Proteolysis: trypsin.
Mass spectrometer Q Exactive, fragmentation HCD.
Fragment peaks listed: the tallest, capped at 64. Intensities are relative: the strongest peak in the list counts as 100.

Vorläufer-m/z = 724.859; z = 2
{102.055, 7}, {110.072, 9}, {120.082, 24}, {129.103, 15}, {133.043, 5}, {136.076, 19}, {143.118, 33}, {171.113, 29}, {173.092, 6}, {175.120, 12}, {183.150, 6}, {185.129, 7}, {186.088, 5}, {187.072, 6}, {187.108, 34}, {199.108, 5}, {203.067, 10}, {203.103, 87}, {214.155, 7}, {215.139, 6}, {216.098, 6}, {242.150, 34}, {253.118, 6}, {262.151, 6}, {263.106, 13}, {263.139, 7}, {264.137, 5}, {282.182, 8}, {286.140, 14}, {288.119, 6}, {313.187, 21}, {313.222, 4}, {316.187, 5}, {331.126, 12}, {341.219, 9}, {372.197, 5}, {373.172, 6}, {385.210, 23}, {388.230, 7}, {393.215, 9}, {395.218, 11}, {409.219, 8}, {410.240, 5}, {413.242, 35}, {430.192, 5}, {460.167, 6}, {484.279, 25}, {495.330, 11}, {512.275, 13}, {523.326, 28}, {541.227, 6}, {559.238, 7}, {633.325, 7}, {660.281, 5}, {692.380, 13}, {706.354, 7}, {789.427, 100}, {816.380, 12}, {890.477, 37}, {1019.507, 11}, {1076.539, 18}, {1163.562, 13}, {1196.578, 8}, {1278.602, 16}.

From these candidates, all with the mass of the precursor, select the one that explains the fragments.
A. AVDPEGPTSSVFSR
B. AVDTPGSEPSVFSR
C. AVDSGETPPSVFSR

C
Matched fragment ions of the b and y series: 7 for A, 8 for B and 17 for C.

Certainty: 99%
Peaks accounted for:
102.055 imm. E
120.082 imm. F
143.118 a2
171.113 b2
175.120 y1
262.151 y2
286.140 b3
288.119 internal GET
373.172 b4
395.218 y7²⁺
409.219 y3
430.192 b5
541.227 b6-H2O
559.238 b6
660.281 b7
692.380 y6
789.427 y7
890.477 y8
1019.507 y9
1076.539 y10
1163.562 y11
1278.602 y12